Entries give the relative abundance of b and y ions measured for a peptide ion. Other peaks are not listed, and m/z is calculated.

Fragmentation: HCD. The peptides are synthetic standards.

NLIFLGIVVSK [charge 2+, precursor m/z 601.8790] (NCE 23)
228.134[58] b2
234.145[5] y2
333.213[5] y3
341.218[58] b3
432.282[4] y4
488.287[12] b4
544.858[2] y10(2+)
545.366[5] y5
601.371[17] b5
602.387[41] y6
715.471[22] y7
771.476[2] b7
862.540[100] y8
870.545[2] b8
975.624[77] y9

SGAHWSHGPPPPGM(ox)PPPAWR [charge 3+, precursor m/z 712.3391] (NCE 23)
362.200[38] y6(2+)
459.204[50] b9(2+)
507.731[62] b10(2+)
556.257[38] b11(2+)
561.282[38] y10(2+)
609.808[38] y11(2+)
626.341[12] y5
633.294[25] b13(2+)
658.334[38] y12(2+)
686.845[25] y13(2+)
706.812[100] b14(2+)
723.394[75] y6
763.327[12] b7
820.349[25] b8
1024.503[38] y9
1121.556[25] y10

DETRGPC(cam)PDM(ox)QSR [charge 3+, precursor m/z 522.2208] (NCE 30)
175.119[7] y1
245.077[30] b2
262.151[4] y2
269.126[3] y4(2+)
328.654[8] b6(2+)
375.166[56] y6(2+)
390.210[8] y3
408.669[8] b7(2+)
502.226[11] b4
537.245[20] y4
559.247[15] b5
610.269[10] y10(2+)
652.272[19] y5
660.793[84] y11(2+)
725.314[11] y12(2+)
749.325[100] y6
816.331[28] b7
1028.410[2] b9

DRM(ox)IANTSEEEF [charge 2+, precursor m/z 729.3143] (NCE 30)
166.086[82] y1
295.129[19] y2
359.171[14] b6(2+)
409.695[28] b7(2+)
517.732[12] b9(2+)
532.255[38] b4
603.292[62] b5
717.335[56] b6
818.383[60] b7
905.415[51] b8
1034.457[100] b9
1163.500[96] b10
1292.542[33] b11

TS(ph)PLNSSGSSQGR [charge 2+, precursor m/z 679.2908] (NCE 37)
175.119[5] y1
232.140[6] y2
269.053[5] b2
360.199[3] y3
447.231[6] y4
534.263[7] y5
545.268[6] y11(2+)
591.284[30] y6
678.317[45] y7
765.349[69] y8
879.391[100] y9
992.476[40] y10
1089.528[10] y11

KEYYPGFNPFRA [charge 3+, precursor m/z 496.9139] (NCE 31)
245.642[25] y4(2+)
258.145[4] b2
302.664[3] y5(2+)
341.166[2] b5(2+)
376.198[1] y6(2+)
393.224[12] y3
421.208[8] b3
453.235[3] y8(2+)
490.277[100] y4
584.271[34] b4
604.320[38] y5
616.298[6] y10(2+)
738.346[49] b6
751.389[6] y6
808.410[9] y7
885.414[17] b7
905.463[2] y8
999.457[2] b8

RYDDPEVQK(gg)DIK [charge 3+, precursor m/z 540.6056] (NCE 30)
147.113[19] y1
260.197[23] y2
324.143[7] b5(2+)
375.224[6] y3
388.664[4] b6(2+)
422.748[6] y6(2+)
435.199[7] b3
535.796[21] y8(2+)
550.226[100] b4
617.362[22] y4
623.297[2] b9(2+)
647.278[18] b5
680.810[5] b10(2+)
745.420[38] y5
776.321[70] b6
844.489[29] y6
875.389[16] b7
973.531[4] y7
1003.448[6] b8

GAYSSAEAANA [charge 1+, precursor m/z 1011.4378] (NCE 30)
204.098[39] y2
275.135[34] y3
292.129[56] b3
346.172[27] y4
379.161[64] b4
466.193[18] b5
475.215[29] y5
537.230[61] b6
546.252[22] y6
666.273[72] b7
737.310[100] b8
808.347[74] b9
922.390[10] b10

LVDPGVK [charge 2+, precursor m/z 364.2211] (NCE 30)
147.113[8] y1
213.160[7] b2
246.181[5] y2
303.203[6] y3
328.187[1] b3
400.255[100] y4
482.261[1] b5
515.282[14] y5
614.351[13] y6

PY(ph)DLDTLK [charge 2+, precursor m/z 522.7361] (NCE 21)
147.113[64] y1
260.197[11] y2
341.090[15] b2
361.245[73] y3
456.117[22] b3
476.271[5] y4
569.201[14] b4
589.356[12] y5
684.228[100] b5
704.383[10] y6
785.275[19] b6
898.359[20] b7
947.412[14] y7